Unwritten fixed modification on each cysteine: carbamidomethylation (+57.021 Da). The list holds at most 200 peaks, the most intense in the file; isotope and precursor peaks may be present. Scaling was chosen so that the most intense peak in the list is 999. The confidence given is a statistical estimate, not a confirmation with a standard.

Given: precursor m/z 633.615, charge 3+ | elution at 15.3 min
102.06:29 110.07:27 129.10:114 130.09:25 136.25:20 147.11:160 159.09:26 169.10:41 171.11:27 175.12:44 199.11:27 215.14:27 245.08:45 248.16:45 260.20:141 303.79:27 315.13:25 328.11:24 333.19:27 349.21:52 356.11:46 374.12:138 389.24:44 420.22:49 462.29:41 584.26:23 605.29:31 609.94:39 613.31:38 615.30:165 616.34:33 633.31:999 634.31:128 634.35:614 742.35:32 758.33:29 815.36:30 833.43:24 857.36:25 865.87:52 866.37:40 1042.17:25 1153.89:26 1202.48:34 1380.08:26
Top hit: APTNEALESEDHGNEGTK 0.99
Modified residues: none; Chemical formula: C76H119N23O34; Monoisotopic mass: 1897.8290 Da; Matched intensity: 22%; Bonds covered: 11 of 17; Precursor neutral mass: 1897.823 Da
Ions assigned: {"102.06": "Imm-E", "110.07": "Imm-H", "129.10": "y1-H2O", "130.09": "y1-NH3", "147.11": "y1", "169.10": "b2", "248.16": "y2", "315.13": "NEA internal", "584.26": "b6", "605.29": "y6", "609.94": "y17 3+", "742.35": "y7", "758.33": "y14 2+", "815.36": "y15 2+", "857.36": "y8", "865.87": "y16 2+", "866.37": "y16 2+ iso1", "1202.48": "y11"}

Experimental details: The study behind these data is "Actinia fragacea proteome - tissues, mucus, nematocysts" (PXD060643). Taxon: Actinia fragacea. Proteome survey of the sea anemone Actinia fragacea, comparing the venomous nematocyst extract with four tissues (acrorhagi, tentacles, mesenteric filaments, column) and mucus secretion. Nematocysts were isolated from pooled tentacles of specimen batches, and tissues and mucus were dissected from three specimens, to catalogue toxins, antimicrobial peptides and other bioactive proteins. The sample: extract: SDT buffer protein extract, trypsin digest. Proteins were subjected to digestion with trypsin. Acquired on Q Exactive HF.